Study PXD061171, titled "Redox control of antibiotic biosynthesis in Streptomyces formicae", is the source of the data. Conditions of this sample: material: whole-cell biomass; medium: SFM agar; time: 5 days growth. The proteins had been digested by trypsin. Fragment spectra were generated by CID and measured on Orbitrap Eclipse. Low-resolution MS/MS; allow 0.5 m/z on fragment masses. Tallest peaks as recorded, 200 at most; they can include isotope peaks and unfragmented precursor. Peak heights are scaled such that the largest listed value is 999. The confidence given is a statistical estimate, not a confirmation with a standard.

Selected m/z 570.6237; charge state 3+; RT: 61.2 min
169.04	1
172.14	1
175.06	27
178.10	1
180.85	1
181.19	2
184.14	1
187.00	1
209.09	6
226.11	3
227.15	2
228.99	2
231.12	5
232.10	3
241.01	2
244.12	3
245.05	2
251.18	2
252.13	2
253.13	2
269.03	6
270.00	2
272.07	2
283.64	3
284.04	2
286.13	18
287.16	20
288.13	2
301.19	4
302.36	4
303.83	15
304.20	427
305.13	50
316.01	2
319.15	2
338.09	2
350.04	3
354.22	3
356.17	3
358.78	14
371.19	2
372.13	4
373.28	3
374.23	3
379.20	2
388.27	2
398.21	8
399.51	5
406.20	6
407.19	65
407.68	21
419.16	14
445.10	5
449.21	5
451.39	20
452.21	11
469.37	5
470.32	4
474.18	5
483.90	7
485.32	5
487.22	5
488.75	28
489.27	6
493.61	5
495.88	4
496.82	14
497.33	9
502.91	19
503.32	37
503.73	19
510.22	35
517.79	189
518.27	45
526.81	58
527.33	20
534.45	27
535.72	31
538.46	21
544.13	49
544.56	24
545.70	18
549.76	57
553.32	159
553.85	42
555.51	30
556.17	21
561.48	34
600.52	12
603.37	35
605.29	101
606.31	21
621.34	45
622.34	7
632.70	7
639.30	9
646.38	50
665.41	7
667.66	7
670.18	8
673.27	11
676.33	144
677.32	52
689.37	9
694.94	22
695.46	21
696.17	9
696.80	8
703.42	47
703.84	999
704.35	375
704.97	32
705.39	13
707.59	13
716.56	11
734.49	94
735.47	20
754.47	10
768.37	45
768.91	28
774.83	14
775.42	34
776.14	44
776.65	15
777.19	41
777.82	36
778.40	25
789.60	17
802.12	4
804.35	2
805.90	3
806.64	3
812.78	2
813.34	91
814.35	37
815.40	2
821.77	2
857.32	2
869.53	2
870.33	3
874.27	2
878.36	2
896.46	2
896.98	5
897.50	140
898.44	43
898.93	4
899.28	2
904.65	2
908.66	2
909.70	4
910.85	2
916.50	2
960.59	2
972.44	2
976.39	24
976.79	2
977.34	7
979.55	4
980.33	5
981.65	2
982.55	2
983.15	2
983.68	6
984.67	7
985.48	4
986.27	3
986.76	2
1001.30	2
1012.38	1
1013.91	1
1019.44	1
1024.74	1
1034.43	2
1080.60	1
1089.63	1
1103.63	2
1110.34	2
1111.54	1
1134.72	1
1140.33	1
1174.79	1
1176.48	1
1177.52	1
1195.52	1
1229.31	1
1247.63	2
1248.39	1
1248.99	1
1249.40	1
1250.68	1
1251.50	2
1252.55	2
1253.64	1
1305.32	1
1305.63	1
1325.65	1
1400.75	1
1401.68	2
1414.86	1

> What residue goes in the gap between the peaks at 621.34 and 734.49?
They sit 113.15 apart, and that matches leucine or isoleucine (L/I) (residue mass 113.08).

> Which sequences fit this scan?
(+304.21)-TGASLYHAWDER - 0.99

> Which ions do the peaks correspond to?
b10++ (703.84) | y2+ (304.20) | b7++ (517.79) | b8++ (553.32) | y5+ (676.33) | b6+ (897.50) | y4+ (605.29) | b5+ (734.49) | y6+ (813.34) | y6++ (407.19) | y5+ M+1 (677.32) | b9++ (646.38) | b11++ (768.37) | b4+ (621.34) | b6+ M+1 (898.44) | y6+ M+1 (814.35) | b4-H2O+ (603.37) | y7++ (488.75) | y1+ (175.06) | b3+ (534.45) | y7+ (976.39) | b10-H2O++ (694.94) | y4+ M+1 (606.31) | b5+ M+1 (735.47) | b4+ M+1 (622.34)